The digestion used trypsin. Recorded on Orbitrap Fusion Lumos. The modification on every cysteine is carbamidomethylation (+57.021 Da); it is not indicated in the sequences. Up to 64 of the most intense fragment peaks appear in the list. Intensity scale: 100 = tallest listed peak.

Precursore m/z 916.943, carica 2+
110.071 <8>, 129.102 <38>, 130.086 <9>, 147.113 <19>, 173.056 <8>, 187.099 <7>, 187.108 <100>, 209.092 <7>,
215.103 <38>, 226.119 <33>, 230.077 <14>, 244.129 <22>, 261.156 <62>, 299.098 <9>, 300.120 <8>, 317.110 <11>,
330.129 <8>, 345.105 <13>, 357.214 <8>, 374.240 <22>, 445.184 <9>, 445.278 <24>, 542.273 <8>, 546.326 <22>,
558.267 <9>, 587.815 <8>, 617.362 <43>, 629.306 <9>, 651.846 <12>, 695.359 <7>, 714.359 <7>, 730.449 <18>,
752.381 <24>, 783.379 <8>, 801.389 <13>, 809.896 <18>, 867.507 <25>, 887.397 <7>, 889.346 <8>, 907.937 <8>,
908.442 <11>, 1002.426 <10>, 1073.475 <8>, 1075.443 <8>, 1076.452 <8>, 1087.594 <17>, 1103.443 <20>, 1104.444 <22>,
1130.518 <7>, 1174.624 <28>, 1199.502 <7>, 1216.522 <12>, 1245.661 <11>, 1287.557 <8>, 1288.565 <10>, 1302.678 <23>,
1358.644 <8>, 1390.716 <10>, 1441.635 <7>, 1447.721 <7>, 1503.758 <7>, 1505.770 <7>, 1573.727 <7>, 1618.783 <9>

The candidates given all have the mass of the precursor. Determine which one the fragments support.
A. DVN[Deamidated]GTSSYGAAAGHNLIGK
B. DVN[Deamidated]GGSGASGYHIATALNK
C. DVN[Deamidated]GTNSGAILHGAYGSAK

Answer: B

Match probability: 0.99
Peak assignments:
m/z 187.108: a2
m/z 261.156: y2
m/z 617.362: y6
m/z 215.103: b2
m/z 129.102: y1-H2O
m/z 1174.624: y11
m/z 867.507: y8
m/z 752.381: y16^2+
m/z 445.278: y4
m/z 1302.678: y13
m/z 546.326: y5
m/z 244.129: y2-NH3
m/z 374.240: y3
m/z 1104.444: b12 isotope
m/z 1103.443: b12
m/z 147.113: y1
m/z 730.449: y7
m/z 809.896: y17^2+
m/z 1087.594: y10
m/z 230.077: int(N[Deamidated]GG)
m/z 801.389: y17-NH3^2+
m/z 1216.522: b13
m/z 651.846: y13^2+
m/z 1245.661: y12
m/z 317.110: int(N[Deamidated]GGS)
m/z 908.442: precursor-H2O^2+ isotope
m/z 1288.565: b14 isotope
m/z 1618.783: y17
m/z 445.184: int(SGYH)
m/z 130.086: y1-NH3
m/z 587.815: y11^2+
m/z 357.214: y3-NH3
m/z 1076.452: a12 isotope
m/z 1075.443: a12
m/z 330.129: b3
m/z 1287.557: b14
m/z 173.056: int(N[Deamidated]G)
m/z 907.937: precursor-H2O^2+
m/z 110.071: imm H
m/z 1441.635: b16-H2O
m/z 1503.758: y16
m/z 695.359: y14^2+
m/z 1199.502: b13-NH3